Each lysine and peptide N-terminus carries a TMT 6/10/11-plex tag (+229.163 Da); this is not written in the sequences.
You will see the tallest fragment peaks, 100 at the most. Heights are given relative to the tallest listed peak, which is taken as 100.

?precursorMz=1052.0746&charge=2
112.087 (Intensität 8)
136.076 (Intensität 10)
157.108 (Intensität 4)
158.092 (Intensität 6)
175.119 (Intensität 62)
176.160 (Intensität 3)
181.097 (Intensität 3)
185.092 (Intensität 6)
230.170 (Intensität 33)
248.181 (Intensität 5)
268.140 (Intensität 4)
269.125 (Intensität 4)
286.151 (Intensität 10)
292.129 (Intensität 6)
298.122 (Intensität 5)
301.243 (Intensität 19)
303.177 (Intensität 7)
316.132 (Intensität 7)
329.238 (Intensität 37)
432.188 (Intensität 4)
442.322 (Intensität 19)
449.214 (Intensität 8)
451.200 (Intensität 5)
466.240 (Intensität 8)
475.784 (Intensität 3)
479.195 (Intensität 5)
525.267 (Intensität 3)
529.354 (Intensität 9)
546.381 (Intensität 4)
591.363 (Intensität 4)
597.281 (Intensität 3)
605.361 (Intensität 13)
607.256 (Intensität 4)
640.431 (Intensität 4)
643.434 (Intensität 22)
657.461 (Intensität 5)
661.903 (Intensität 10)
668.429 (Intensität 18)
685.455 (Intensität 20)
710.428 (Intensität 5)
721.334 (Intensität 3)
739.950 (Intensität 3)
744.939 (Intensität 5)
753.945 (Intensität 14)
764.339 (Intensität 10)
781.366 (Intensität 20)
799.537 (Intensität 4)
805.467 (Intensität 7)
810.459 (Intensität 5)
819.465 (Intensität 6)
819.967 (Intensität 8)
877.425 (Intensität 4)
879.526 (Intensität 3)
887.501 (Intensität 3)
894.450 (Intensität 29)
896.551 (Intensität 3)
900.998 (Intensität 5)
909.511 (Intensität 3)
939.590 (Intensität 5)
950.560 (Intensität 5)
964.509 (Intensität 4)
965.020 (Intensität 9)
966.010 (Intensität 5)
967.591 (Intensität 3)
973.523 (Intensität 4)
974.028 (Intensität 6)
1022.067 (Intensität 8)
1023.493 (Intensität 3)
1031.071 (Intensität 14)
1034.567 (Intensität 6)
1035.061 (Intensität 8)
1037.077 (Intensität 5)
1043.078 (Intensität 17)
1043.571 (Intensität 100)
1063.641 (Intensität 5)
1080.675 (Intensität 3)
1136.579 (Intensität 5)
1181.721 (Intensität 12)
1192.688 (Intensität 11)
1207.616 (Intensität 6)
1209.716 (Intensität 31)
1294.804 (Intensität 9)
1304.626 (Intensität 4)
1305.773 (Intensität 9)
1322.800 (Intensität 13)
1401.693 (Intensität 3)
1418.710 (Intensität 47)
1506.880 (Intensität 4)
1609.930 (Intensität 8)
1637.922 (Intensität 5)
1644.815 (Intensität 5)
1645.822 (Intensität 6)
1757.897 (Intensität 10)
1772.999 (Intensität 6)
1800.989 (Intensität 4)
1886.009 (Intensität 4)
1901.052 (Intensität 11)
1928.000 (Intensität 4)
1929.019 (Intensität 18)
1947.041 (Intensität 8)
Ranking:
1) VLSRPNALELPSMYQR (near certain)
Molecular formula: C90[13C]4H156N25[15N]O26S
Calculated monoisotopic mass: 2102.1509 Da
Bond coverage: 14 of 15
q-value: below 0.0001
Neutral mass: 2102.135 Da
Annotated peaks: 112.087 is imm(R-NH3) | 136.076 is imm(Y) | 157.108 is y1-H2O | 158.092 is y1-NH3 | 175.119 is y1 | 185.092 is internal PS | 230.170 is intact tag | 286.151 is y2-NH3 | 292.129 is internal YQ | 298.122 is internal PSM-H2O | 301.243 is a1 | 303.177 is y2 | 316.132 is internal PSM | 329.238 is b1 | 442.322 is b2 | 449.214 is y3-NH3 | 466.240 is y3 | 479.195 is internal PSMY | 525.267 is internal PNALE | 529.354 is b3 | 597.281 is y4 | 605.361 is b9++ | 607.256 is internal PSMYQ | 657.461 is a4 | 661.903 is b10++ | 668.429 is b4-NH3 | 685.455 is b4 | 710.428 is b11++ | 744.939 is b12-H2O++ | 753.945 is b12++ | 764.339 is y6-NH3 | 781.366 is y6 | 810.459 is b13-H2O++ | 819.465 is b13++ | 819.967 is b13++ 13C | 877.425 is y7-NH3 | 879.526 is b6-NH3 | 894.450 is y7 | 896.551 is b6 | 900.998 is b14++ | 939.590 is a7 | 950.560 is b7-NH3 | 965.020 is b15++ | 967.591 is b7 | 1023.493 is y8 | 1043.078 is precursor-H2O++ | 1043.571 is precursor-NH3++ | 1063.641 is b8-NH3 | 1080.675 is b8 | 1136.579 is y9 | 1181.721 is a9 | 1192.688 is b9-NH3 | 1207.616 is y10 | 1209.716 is b9 | 1294.804 is a10 | 1304.626 is y11-NH3 | 1305.773 is b10-NH3 | 1322.800 is b10 | 1401.693 is y12-NH3 | 1418.710 is y12 | 1506.880 is b12 | 1609.930 is a13 | 1637.922 is b13 | 1644.815 is y14-NH3 | 1645.822 is y14-NH3 13C | 1757.897 is y15-NH3 | 1772.999 is a14 | 1800.989 is b14

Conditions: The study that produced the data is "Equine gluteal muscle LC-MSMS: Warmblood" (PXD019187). The specimen is from Equus caballus. Sample details: strain: Warmblood; material: gluteus medius muscle; mixed groups: myofibrillar myopathy and control horses in one TMT10 set; extract: RIPA buffer protein extract, tryptic peptides. The sample was digested using trypsin. Recorded on Q Exactive HF.